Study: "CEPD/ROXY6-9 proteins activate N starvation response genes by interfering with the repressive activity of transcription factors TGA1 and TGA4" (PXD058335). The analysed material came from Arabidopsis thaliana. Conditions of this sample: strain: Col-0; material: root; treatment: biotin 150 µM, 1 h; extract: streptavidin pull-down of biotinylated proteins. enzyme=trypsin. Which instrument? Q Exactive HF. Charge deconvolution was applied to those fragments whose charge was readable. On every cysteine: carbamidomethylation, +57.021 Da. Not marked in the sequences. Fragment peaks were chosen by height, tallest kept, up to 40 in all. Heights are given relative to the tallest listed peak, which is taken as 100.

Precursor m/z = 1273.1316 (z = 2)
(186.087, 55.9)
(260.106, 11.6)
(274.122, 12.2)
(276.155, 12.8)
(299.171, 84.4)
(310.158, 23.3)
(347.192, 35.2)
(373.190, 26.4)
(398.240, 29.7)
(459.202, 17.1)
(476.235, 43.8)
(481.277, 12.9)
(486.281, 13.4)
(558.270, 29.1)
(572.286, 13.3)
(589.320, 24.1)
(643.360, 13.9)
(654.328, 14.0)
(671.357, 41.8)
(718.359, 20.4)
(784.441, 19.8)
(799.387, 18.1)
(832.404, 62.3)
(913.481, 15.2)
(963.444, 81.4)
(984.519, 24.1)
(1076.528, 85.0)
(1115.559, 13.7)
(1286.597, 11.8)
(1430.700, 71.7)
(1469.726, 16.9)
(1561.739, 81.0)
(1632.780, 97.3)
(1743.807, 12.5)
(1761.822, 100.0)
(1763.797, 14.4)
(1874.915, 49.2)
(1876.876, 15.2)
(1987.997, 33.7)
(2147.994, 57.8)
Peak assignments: y2 at 276.155, y3 at 347.192, y4 at 476.235, y5 at 589.320, y6 at 718.359, y7 at 832.404, y8 at 963.444, y9 at 1076.528, y10 at 1430.700, y11 at 1561.739, y12 at 1632.780, y13 at 1761.822, y14 at 1874.915, y15 at 1987.997, b2 at 186.087, b3 at 299.171, b4 at 398.240, b5 at 558.270, b6 at 671.357, b7 at 784.441, b8 at 913.481, b9 at 984.519, b10 at 1115.559, b11 at 1469.726, y13-18 at 1743.807, b6-17 at 654.328, a6 at 643.360, internal VC at 260.106, internal CI at 274.122, internal IVC at 373.190
Proposed peptides:
* GQIVCIIEAMK(bio)LMNEIEAEK, probable
Formula: C109H185N27O34S4
Calculated mass: 2544.2460 Da
Precursor error: +1.0 ppm
Cleavages seen: 17 of 19
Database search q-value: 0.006